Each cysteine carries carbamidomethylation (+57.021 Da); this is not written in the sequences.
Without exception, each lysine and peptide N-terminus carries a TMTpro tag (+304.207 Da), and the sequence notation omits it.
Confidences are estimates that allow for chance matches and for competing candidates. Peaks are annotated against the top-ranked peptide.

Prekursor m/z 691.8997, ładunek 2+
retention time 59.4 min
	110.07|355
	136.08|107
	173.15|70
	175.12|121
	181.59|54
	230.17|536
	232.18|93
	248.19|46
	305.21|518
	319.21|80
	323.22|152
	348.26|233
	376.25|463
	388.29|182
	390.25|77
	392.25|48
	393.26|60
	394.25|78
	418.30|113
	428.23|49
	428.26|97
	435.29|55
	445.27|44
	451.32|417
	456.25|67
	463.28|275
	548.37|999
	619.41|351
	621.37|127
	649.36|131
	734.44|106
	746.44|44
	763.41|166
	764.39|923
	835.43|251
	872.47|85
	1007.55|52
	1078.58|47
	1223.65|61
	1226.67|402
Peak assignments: y2 548.37, b4 764.39, whole tag 305.21, b1 376.25, y1 451.32, y3 619.41, b2 463.28, b5 835.43, a1 348.26, b3 649.36, a3 621.37, y4 734.44, a2 435.29, y6 1007.55, b2-H2O 445.27
Leading candidate: ASWDAPK
Probability correct: 0.99
Modifications: only the fixed ones
Molecular formula: C51[13C]14H101N11[15N]4O17
Calculated monoisotopic mass: 1381.7851 Da
Error: -0.2 ppm
Intensity explained: 61%
Cleavages seen: 6 of 6
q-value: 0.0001

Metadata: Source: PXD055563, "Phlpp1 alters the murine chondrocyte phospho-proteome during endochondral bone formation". Sample from Mus musculus. The sample: material: chondrocytes; extract: total protein (unenriched); fraction: 08. For digestion, trypsin was used. MS/MS acquired on Orbitrap Fusion Lumos.